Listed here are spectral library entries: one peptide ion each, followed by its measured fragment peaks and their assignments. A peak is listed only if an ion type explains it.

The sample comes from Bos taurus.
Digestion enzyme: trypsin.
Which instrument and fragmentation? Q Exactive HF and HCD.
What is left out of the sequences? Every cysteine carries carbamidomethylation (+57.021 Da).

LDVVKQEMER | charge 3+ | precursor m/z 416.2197
158.092 16 y1-NH3
175.119 87 y1
201.124 72 a2
229.119 32 b2
410.701 24 y6++
435.205 19 y3
564.244 34 y4
567.284 16 y9++
675.273 16 y5-NH3
692.303 100 y5
820.396 66 y6
919.463 21 y7
ID confidence: 0.99

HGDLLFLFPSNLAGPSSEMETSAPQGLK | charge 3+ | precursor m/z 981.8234
147.113 10 y1
157.098 5 internal-PS-CO
185.093 5 internal-PS
226.119 6 internal-PQ
242.113 5 internal-GPS
281.123 10 internal-PSN-H2O
283.143 15 internal-PQG
299.136 15 internal-PSN
317.218 11 y3
396.224 5 internal-PQGL
412.219 14 internal-PSNL
423.198 7 b4
483.256 10 internal-PSNLA
536.285 16 b5
540.278 5 internal-PSNLAG
542.331 69 y5
613.367 23 y6
661.250 5 internal-PSSEME
677.862 17 b12++
683.354 20 b6
700.401 22 y7
731.354 13 y14++
759.854 7 y15++
768.441 7 a7
796.434 51 b7
801.447 24 y8
930.494 20 y9
943.503 100 b8
992.467 4 y20-NH3++
1000.983 9 y20++
1061.528 30 y10
1190.568 15 y11
1241.635 9 b11
1277.608 16 y12
1354.695 8 b12
1364.646 6 y13
1425.747 25 b13
1461.683 24 y14
1482.766 20 b14
1518.705 32 y15
1589.761 15 y16
ID confidence: 0.99

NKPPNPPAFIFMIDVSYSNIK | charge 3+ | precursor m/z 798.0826
147.113 34 y1
187.107 13 internal-VS
201.124 25 internal-ID-CO
212.103 22 internal-PN
226.118 31 b2-NH3
228.134 16 internal-NI
229.118 23 internal-ID
233.165 21 internal-FI-CO
260.197 16 y2
261.157 15 internal-FI
309.155 43 internal-PPN
360.157 14 internal-MID
461.269 34 y4
551.296 11 b5
612.333 14 b11++
624.333 34 y5
711.366 79 y6
810.428 46 y7
925.462 100 y8
946.461 15 b9-NH3
963.505 40 b9
1038.541 59 y9
1076.576 26 b10
1169.574 38 y10
1223.635 16 b11
1316.630 27 y11
1354.686 17 b12
ID confidence: 0.99